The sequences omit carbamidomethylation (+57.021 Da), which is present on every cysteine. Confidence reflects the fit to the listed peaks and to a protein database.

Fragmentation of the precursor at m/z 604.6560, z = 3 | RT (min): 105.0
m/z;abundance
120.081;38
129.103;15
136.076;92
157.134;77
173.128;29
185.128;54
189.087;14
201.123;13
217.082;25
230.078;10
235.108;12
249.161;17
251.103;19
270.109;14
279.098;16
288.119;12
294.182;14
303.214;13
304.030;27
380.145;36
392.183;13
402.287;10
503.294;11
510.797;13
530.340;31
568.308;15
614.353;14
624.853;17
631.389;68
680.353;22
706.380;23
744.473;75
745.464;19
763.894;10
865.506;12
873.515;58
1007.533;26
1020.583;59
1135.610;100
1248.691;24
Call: LATDYLDFELTQVRK
Probability: 0.99
PTMs: none
Chemical formula: C82H130N20O26
Calculated monoisotopic mass: 1810.9465 Da
Precursor mass error: -0.2 ppm
Matched intensity: 80%
Bonds covered: 11 of 14
Protein's organism: Helicobacter cinaedi
Precursor neutral mass: 1810.946 Da
Peak identities:
y2 303.214
y4 530.340
y5 631.389
y6 744.473
y7 873.515
y8 1020.583
y8++ 510.797
y9 1135.610
y9++ 568.308
y10 1248.691
y10++ 624.853
y11++ 706.380
y12++ 763.894
b2 185.128
y1-H2O 129.103
a2 157.134
int. TD-CO 189.087
int. TD 217.082
int. DY-CO 251.103
int. ATD-H2O 270.109
int. DY 279.098
int. ATD 288.119
int. TDY 380.145
int. DYL 392.183
imm F 120.081
imm Y 136.076

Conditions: The sample originates from Helicobacter cinaedi CCUG 18818 = ATCC BAA-847. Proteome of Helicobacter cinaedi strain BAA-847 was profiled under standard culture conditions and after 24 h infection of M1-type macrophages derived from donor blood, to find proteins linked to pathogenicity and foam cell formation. Recorded for this sample: strain: ATCC BAA-847. Protease: trypsin. The mass spectrometer was Q Exactive HF.